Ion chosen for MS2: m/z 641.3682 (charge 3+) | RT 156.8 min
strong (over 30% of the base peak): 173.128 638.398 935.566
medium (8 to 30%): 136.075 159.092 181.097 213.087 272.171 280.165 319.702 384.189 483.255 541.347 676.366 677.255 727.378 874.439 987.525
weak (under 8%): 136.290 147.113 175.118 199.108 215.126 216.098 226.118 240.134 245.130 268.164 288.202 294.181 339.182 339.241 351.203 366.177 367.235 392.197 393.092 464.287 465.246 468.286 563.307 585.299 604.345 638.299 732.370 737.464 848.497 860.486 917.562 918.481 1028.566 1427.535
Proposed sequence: VPQSAPFFIPTVPGLVPR
Estimated probability: 99%
Competing matches: none close
Monoisotopic mass: 1921.0826 Da; Share of listed intensity explained: 64%; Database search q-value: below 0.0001; Source protein: WD repeat domain 36 (Wdr36, Q3TAQ9); Residues: 731-748; Protein's organism: Mus musculus; Precursor neutral mass: 1921.083 Da
What each peak is: 175.118 y(1); 181.097 internal PT-H2O; 199.108 internal PT; 216.098 internal QS; 226.118 internal PQ; 245.130 internal PF; 268.164 internal PGL; 272.171 y(2); 319.702 y(6) 2+; 367.235 internal VPGL; 384.189 internal PQSA; 392.197 internal PFF; 464.287 internal PGLVP; 465.246 b(5)-H2O; 468.286 y(9) 2+; 483.255 b(5); 541.347 y(5); 638.398 y(6); 727.378 b(7); 737.464 y(7); 874.439 b(8); 917.562 y(9)-H2O; 935.566 y(9); 987.525 b(9)

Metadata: Organism(s): Mus musculus. Experimental condition: strain: Pkd1 flox/flox; Pax8rtTA; TetOCre; material: primary kidney cell culture; extract: anti-Anks3 immunoprecipitate, 75 kDa gel band. Digestion: trypsin. Data were collected on Q Exactive Plus.